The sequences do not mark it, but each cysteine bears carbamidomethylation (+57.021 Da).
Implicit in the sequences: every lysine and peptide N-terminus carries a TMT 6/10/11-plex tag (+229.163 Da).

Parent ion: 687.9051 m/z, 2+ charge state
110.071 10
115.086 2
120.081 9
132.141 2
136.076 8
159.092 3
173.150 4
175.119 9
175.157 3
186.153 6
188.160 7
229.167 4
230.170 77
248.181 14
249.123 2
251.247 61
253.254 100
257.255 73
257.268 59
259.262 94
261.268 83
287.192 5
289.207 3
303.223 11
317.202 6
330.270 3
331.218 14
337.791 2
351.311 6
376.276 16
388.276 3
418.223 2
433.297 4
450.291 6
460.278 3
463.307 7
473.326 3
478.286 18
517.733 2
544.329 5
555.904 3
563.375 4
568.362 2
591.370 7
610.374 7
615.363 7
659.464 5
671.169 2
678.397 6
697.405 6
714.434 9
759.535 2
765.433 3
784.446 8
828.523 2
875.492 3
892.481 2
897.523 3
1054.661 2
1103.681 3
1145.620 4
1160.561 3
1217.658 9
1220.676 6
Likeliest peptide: TFISSFSK (confidence 0.90)
Monoisotopic mass: 1373.7960 Da
Precursor mass error: -0.3 ppm
Matched intensity: 24%
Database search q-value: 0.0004
Protein: Pyruvate, water dikinase (MGAL_10B070705, A0A8B6C4S6)
Position in protein: 881-888
Taxon: Mytilus galloprovincialis
Neutral mass: 1373.796 Da
Residues whose order the peaks leave open: none
Labelled peaks:
- imm(F), 120.08
- intact tag, 230.17
- a1, 303.22
- b1, 331.22
- y1, 376.28
- a2, 450.29
- b2-H2O, 460.28
- y2, 463.31
- b2, 478.29
- a3, 563.38
- b3, 591.37
- y3, 610.37
- b4, 678.40
- y4, 697.41
- b5, 765.43
- y5, 784.45
- y6, 897.52

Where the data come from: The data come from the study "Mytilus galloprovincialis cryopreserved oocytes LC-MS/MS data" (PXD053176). The biological source of the sample is Mytilus galloprovincialis. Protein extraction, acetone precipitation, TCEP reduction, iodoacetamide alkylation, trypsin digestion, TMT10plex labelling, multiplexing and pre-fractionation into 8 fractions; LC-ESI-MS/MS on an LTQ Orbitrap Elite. Conditions of this sample: material: oocytes; multiplexed conditions: seawater control, DMSO 1.5 M, ethylene glycol 1.5 M, each cryoprotectant with flash freezing or monitored slow freezing; fraction: 8. Digest: trypsin. MS/MS acquired on LTQ Orbitrap Elite.